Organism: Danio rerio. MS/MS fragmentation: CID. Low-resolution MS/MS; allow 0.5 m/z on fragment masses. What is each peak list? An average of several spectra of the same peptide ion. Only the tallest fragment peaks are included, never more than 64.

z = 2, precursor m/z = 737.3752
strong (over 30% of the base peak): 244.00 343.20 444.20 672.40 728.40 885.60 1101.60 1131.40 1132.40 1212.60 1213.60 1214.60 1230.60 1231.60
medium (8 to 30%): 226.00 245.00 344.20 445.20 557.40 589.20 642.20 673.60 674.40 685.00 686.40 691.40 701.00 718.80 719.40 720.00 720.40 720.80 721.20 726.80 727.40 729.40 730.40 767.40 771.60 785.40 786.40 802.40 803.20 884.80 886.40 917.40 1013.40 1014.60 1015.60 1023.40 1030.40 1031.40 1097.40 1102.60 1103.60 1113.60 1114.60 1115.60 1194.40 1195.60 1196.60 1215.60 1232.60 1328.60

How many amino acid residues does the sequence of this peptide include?
14 residues long.

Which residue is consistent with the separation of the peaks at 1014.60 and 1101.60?
The gap equals 87.00 and corresponds to serine (S), which has a residue mass of 87.03.

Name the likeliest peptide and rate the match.
GDSLSENVDLTVPK (confidence 0.99)

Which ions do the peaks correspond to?
244.00: y(2), 343.20: y(3), 444.20: y(4), 557.40: y(5), 589.20: b(6), 672.40: y(6), 673.60: y(6) M+1, 686.40: b(7)-NH3, 728.40: p-H2O++, 771.60: y(7), 785.40: b(8)-NH3, 802.40: b(8), 885.60: y(8), 886.40: y(8) M+1, 917.40: b(9), 1013.40: b(10)-NH3, 1014.60: y(9), 1015.60: y(9) M+1, 1030.40: b(10), 1031.40: b(10) M+1, 1101.60: y(10), 1102.60: y(10) M+1, 1113.60: b(11)-H2O, 1131.40: b(11), 1132.40: b(11) M+1, 1212.60: b(12)-H2O, 1213.60: b(12)-H2O M+1, 1230.60: b(12), 1231.60: b(12) M+1

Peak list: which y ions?
y2, y3, y4, y5, y6, y7, y8, y9 and y10.

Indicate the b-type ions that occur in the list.
b6, b8, b9, b10, b11 and b12.

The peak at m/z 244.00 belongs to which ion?
That peak, m/z 244.00, is y(2): the last 2 residues (PK), charge 1+.